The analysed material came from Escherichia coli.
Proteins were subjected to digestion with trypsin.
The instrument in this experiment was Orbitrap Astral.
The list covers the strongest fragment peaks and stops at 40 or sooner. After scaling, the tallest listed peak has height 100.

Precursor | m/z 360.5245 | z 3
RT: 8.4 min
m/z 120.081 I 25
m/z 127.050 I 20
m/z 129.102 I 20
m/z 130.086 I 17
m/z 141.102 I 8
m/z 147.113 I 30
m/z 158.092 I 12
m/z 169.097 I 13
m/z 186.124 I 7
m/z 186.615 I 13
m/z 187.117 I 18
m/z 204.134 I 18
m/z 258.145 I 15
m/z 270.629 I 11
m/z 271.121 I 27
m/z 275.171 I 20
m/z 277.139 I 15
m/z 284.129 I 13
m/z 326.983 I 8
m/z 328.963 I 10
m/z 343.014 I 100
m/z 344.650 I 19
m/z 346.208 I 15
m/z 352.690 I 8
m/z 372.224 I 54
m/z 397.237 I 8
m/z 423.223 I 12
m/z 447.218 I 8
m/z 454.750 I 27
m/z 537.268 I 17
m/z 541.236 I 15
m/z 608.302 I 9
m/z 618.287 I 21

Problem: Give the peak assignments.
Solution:
- y1-H2O, 129.102
- y1-NH3, 130.086
- y1, 147.113
- y2-H2O, 186.124
- y4²⁺, 186.615
- y2, 204.134
- y3-NH3, 258.145
- b5²⁺, 270.629
- y3, 275.171
- y4, 372.224
- y8²⁺, 397.237
- y9²⁺, 454.750

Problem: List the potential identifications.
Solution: {"GNDRPPAPAGK": "99%"}

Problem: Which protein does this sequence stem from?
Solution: Protein-methionine-sulfoxide reductase catalytic subunit MsrP (msrP, Q8XB74), residues 52 to 62.